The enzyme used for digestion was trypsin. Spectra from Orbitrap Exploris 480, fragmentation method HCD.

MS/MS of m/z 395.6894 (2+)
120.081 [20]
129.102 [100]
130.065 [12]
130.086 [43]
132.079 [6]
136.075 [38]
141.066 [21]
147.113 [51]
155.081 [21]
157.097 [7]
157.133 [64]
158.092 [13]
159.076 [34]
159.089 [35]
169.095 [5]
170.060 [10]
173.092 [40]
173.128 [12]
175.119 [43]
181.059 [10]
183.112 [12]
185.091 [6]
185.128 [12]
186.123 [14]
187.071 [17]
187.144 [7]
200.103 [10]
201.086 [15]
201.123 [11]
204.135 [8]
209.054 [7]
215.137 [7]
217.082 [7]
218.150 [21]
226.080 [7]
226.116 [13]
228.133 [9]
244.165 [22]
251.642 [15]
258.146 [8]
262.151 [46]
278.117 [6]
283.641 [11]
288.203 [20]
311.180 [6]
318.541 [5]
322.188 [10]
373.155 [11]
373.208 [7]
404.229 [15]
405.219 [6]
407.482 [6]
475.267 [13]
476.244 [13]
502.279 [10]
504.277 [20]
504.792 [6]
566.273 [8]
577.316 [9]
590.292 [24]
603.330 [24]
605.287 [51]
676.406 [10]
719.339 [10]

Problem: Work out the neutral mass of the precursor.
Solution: Take the m/z, subtract 1.00728, multiply what remains by 2, and you get 789.364 Da.

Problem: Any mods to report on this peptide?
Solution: Negative.

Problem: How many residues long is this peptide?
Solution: Length: 7 residues.

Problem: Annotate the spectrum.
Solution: 129.102 -> y1-18 | 130.086 -> y1-17 | 147.113 -> y1 | 159.089 -> imm. W | 173.092 -> a2 | 201.086 -> b2 | 201.123 -> y2-17 | 218.150 -> y2 | 404.229 -> y3 | 475.267 -> y4 | 590.292 -> y5 | 719.339 -> y6

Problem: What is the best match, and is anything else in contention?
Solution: AEDAWAK
Conf.: 99%
Also possible: n/a

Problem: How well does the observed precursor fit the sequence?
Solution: Using the theoretical m/z of 395.6901, one obtains an error of -1.9 ppm.

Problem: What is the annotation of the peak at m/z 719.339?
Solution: m/z 719.339: y6, the last 6 residues (EDAWAK), charge 1+.